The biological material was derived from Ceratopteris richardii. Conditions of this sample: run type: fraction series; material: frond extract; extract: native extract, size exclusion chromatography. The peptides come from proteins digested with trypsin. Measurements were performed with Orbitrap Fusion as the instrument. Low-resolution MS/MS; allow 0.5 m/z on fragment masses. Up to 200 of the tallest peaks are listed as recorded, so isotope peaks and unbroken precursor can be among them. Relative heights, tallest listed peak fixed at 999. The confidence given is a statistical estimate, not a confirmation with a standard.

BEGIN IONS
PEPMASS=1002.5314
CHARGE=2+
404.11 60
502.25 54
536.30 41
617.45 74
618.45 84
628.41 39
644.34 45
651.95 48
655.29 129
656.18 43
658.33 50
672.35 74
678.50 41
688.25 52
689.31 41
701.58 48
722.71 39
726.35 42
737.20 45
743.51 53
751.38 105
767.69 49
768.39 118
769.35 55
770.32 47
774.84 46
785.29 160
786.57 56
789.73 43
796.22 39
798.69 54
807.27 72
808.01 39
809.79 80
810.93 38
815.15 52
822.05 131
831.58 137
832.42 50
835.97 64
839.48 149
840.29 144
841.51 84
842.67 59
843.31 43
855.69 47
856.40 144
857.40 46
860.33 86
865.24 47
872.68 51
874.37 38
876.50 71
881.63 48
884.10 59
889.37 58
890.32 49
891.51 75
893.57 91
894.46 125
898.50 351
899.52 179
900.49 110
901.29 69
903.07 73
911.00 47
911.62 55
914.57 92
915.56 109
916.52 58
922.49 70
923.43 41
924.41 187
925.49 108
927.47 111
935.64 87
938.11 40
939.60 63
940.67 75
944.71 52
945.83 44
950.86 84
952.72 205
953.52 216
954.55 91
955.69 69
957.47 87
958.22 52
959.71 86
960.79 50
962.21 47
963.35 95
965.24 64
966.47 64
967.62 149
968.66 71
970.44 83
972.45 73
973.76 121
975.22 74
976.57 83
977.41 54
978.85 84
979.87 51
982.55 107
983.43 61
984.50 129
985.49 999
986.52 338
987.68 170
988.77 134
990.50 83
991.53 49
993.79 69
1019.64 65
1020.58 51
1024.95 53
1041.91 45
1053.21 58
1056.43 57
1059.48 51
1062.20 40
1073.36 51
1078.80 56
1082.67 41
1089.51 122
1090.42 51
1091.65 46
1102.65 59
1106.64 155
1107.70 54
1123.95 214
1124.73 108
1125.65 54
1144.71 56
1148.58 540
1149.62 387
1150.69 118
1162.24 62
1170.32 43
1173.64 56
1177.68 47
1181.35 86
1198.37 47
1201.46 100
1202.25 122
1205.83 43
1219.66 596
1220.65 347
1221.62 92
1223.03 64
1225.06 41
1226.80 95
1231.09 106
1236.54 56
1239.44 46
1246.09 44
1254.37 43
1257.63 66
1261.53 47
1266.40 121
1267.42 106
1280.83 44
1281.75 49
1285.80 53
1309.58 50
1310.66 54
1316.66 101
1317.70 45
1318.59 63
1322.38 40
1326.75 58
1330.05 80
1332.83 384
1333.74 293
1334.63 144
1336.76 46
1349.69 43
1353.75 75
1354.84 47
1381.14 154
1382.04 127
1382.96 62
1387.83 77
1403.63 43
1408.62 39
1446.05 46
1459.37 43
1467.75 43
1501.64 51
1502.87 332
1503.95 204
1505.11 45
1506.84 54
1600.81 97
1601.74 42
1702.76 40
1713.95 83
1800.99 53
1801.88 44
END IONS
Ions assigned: y10 = 898.50, y11 = 985.49, y12 = 1148.58, y13 = 1219.66, y14 = 1332.83, y16 = 1502.87, b4 = 502.25, b6 = 672.35, b7 = 785.29, b8 = 856.40, b10 = 1106.64, b12 = 1316.66, b15 = 1501.64, b16 = 1600.81, b17 = 1713.95, b18 = 1800.99, b6-NH3 = 655.29, b7-NH3 = 768.39, b10-NH3 = 1089.51, a6 = 644.34, b6-NH3 13C = 656.18, b7-NH3 13C = 769.35, b8 13C = 857.40, y10 13C = 899.52, y11 13C = 986.52, b10-NH3 13C = 1090.42, b10 13C = 1107.70, y12 13C = 1149.62, y13 13C = 1220.65, b12 13C = 1317.70, y14 13C = 1333.74, y16 13C = 1503.95, b16 13C = 1601.74, b18 13C = 1801.88
Call: NC[+57.0215]NIGLLAYSPLAGGVLSGK (very strong, 99%)
PTMs: carbamidomethylation on C2
Molecular formula: C88H146N24O27S
Calculated monoisotopic mass: 2003.0510 Da
Error: -1.4 ppm
Bonds covered: 11 of 19
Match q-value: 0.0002
Residues the ladder does not order: N1-I4, G5-L6, P11-L12, A13-G15, G19-K20